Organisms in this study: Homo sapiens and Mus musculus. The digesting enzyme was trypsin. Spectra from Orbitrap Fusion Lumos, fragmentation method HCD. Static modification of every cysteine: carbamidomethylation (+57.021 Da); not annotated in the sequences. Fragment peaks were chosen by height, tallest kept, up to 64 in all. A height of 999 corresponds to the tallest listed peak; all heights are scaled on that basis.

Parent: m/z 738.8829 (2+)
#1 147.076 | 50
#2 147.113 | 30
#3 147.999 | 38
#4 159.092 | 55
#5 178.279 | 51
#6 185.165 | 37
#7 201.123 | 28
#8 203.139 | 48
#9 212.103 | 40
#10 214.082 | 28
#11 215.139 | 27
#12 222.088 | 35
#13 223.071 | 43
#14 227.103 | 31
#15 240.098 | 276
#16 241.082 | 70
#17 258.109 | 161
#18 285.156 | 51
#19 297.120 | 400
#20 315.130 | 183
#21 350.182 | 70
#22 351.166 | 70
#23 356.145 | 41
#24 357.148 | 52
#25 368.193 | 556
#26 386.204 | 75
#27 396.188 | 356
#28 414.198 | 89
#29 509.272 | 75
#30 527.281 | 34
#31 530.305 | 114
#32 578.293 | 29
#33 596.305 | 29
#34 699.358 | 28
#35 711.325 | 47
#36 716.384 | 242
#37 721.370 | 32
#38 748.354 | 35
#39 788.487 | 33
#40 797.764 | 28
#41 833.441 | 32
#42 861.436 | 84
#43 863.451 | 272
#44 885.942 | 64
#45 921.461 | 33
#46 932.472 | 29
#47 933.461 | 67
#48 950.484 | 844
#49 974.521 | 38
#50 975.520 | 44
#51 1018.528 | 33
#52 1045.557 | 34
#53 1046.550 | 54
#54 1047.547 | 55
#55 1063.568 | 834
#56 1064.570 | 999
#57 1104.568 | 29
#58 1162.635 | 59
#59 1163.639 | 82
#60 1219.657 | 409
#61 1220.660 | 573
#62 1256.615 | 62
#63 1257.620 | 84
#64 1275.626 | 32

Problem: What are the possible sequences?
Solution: EQGVLSFWRGNLA, 99%

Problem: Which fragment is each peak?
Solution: immonium W at 159.092, internal LS at 201.123, y2 at 203.139, b2-H2O at 240.098, b2-NH3 at 241.082, b2 at 258.109, internal QGV at 285.156, b3-H2O at 297.120, b3 at 315.130, y6-NH3 2+ at 350.182, a4 at 386.204, b4-H2O at 396.188, b4 at 414.198, b5-H2O at 509.272, b5 at 527.281, y5 at 530.305, b6-H2O at 596.305, y6-NH3 at 699.358, y6 at 716.384, y7 at 863.451, y8-H2O at 932.472, y8-NH3 at 933.461, y8 at 950.484, y9-H2O at 1045.557, y9-NH3 at 1046.550, y9-NH3 M+1 at 1047.547, y9 at 1063.568, y9 M+1 at 1064.570, y10 at 1162.635, y10 M+1 at 1163.639, y11 at 1219.657, y11 M+1 at 1220.660, b11-H2O at 1256.615, b11-H2O M+1 at 1257.620

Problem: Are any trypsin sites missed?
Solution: 1 skipped, after R9.